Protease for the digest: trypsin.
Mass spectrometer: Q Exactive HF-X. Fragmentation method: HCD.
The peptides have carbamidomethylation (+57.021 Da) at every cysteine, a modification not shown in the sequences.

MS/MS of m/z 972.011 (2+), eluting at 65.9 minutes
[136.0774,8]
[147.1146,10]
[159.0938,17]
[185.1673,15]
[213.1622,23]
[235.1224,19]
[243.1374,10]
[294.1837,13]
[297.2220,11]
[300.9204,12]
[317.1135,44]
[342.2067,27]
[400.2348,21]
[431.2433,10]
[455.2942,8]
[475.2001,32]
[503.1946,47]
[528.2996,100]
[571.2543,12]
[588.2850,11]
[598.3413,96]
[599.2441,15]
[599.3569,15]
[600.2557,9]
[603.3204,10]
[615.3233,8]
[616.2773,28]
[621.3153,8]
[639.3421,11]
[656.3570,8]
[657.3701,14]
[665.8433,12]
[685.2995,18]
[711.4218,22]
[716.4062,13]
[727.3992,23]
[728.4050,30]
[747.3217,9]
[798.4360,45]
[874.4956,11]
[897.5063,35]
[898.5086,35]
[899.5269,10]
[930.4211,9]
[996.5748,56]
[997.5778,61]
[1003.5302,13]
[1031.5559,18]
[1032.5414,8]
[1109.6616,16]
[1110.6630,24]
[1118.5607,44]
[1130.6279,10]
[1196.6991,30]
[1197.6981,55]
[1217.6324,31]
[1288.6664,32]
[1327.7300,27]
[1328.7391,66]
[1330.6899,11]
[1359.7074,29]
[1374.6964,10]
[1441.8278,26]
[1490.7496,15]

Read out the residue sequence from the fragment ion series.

With m/z 972.011 and charge 2+, the precursor has a neutral mass of 1942.007 Da.

We read the y series from the C-terminus, starting from water plus a proton (19.018):
y1 147.1146: +128.0968 = K
y2 294.1837: +147.0691 = F
y3 431.2433: +137.0596 = H
y4 528.2996: +97.0563 = P
y5 656.3570: +128.0574 = Q
y6 727.3992: +71.0422 = A
y7 798.4360: +71.0368 = A
y8 897.5063: +99.0703 = V
y9 996.5748: +99.0685 = V
y10 1109.6616: +113.0868 = L/I
y11 1196.6991: +87.0375 = S
y12 1327.7300: +131.0309 = M
MH+ - last y ion: 615.28 = unidentified residues

b series, N-terminal residue first, counted from a proton (1.007):
b? 317.1135: +316.1062 = unidentified residues
b? 503.1946: +186.0811 = W
b? 616.2773: +113.0827 = L/I
b? 747.3217: +131.0444 = M

Partial sequence: (316.1062 Da)WLMSLVVAAQPHFK. L stands for leucine or isoleucine, which have the same mass.

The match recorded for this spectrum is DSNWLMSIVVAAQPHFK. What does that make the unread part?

316.1062: DSN, 316.102 by calculation
Peptide mass: 1941.977 Da (calculated).

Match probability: 99%
Fragment matches: y1 147.1146 | imm W 159.0938 | y2 294.1837 | b3 317.1135 | y3 431.2433 | a4 475.2001 | b4 503.1946 | y4 528.2996 | a5 588.2850 | b5 616.2773 | y5 656.3570 | y6 727.3992 | b6 747.3217 | y7 798.4360 | y8 897.5063 | y8 isotope 898.5086 | b8-NH3 930.4211 | y9 996.5748 | y9 isotope 997.5778 | y10 1109.6616 | y11 1196.6991 | y12 1327.7300
Probable second peptide in the scan: EQMVQRPLNYAIVDEVDSILIDEAR (3+), giving y5 603.3204 | y6 716.4062 | y9 1031.5559 | y12 1374.6964